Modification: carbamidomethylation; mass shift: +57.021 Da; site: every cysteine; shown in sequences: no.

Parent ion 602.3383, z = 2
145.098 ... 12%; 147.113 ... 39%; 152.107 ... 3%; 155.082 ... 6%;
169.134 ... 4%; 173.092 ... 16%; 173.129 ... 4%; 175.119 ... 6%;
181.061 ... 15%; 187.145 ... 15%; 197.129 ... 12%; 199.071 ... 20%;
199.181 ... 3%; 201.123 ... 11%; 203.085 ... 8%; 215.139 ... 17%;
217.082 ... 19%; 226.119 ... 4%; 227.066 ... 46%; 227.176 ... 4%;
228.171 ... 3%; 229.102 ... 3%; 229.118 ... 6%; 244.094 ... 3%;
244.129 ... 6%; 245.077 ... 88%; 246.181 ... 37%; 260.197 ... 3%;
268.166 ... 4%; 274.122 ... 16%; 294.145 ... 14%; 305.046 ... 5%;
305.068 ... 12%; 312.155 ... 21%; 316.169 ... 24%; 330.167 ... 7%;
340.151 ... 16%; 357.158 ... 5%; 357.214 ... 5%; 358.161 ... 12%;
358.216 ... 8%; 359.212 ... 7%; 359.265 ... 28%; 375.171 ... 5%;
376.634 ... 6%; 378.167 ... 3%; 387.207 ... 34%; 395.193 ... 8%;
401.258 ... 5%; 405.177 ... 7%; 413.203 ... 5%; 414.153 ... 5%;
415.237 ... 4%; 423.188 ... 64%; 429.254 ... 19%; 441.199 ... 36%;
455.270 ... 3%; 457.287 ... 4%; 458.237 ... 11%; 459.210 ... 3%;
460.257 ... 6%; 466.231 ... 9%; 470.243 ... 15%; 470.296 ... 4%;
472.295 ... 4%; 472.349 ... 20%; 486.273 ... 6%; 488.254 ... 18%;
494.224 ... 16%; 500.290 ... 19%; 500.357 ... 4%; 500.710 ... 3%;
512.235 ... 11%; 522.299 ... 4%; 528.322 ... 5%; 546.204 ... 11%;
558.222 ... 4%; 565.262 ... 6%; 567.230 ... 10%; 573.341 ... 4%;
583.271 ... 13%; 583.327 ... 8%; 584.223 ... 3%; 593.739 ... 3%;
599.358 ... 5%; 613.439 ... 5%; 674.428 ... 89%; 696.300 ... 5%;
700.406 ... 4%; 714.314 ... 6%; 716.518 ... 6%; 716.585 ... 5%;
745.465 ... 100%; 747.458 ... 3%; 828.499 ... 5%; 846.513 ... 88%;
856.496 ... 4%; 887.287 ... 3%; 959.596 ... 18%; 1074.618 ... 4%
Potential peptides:
  EDLTAAMLIVK	near certain, 99%
Share of listed intensity explained: 67% | Bonds covered: 9 of 10 | Taxon: Mus musculus | Precursor neutral mass: 1202.662 Da
Fragment ions:
y(7) 745.465
y(6) 674.428
b(2) 245.077
y(8) 846.513
b(2)-H2O 227.066
y(1) 147.113
y(2) 246.181
b(4)-H2O 441.199
int AAML 387.207
y(3) 359.265
int AML 316.169
y(4) 472.349
int AMLI 429.254
a(2) 217.082
y(9) 959.596
int LT 215.139
int TA 173.092
b(3)-H2O 340.151
int AAM 274.122
int LT-CO 187.145
b(6)-H2O 583.271
int LT-H2O 197.129
b(3) 358.161
int TA-CO 145.098
b(5)-H2O 512.235
int DL-CO 201.123
int MLI 358.216
int AM 203.085
a(3) 330.167
int TA-H2O 155.082
b(7)-H2O 714.314
int TAA 244.129
int DL 229.118
int LTAA 357.214
int TAAM 375.171
y(8)-H2O 828.499
int LI 227.176
y(10) 1074.618
int MLIV 457.287
int TAA-H2O 226.119
y(2)-H2O 228.171
int LI-CO 199.181
b(4) 459.210

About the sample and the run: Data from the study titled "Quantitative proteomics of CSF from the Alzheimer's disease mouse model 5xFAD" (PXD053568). Origin (species): Mus musculus. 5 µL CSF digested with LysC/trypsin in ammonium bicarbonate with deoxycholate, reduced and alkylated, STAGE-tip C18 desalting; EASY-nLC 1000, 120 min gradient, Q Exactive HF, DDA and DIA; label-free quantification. Sample details: material: cerebrospinal fluid. Digestion of the proteins employed trypsin. Spectra from Q Exactive HF, fragmentation method HCD.